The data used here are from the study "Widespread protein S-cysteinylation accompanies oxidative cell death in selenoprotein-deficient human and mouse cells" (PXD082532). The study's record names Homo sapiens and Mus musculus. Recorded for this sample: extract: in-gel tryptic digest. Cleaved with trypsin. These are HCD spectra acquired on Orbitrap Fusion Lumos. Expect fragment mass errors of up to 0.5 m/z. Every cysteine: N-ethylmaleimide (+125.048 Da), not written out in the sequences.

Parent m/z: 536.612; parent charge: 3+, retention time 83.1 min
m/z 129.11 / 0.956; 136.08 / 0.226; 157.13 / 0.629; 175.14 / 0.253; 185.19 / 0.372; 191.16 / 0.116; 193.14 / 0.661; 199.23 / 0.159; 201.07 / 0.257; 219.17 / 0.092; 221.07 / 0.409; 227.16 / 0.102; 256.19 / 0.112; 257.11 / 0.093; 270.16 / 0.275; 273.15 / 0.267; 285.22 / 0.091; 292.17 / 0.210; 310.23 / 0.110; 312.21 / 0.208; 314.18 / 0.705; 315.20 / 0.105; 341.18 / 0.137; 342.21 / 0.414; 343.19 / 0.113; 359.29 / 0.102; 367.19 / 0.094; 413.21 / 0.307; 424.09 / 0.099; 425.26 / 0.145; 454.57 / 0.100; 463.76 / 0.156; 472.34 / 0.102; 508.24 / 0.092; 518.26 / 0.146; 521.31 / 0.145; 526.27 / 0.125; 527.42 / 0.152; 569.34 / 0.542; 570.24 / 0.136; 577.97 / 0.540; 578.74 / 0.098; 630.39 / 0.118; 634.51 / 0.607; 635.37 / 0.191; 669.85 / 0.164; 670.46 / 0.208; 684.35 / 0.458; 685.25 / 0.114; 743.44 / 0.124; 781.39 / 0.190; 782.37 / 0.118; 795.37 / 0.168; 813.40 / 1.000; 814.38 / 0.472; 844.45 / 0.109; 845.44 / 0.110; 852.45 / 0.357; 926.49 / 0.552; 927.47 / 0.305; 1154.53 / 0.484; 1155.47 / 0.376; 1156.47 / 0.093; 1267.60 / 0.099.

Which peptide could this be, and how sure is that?
GVIALCIEDGSIHR - 0.99

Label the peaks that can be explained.
a2 = 129.11, b2 = 157.13, y1 = 175.14, b3 = 270.16, y5^2 = 285.22, y2 = 312.21, b4 = 341.18, y3 = 425.26, y8^2 = 463.76, y5 = 569.34, y5 iso1 = 570.24, y9^2 = 577.97, y10^2 = 634.51, y11^2 = 669.85, y6 = 684.35, y6 iso1 = 685.25, b7 or y7-H2O = 795.37, y7 = 813.40, y7 iso1 = 814.38, y8 = 926.49, y8 iso1 = 927.47, y9 = 1154.53, y9 iso1 = 1155.47, y10 = 1267.60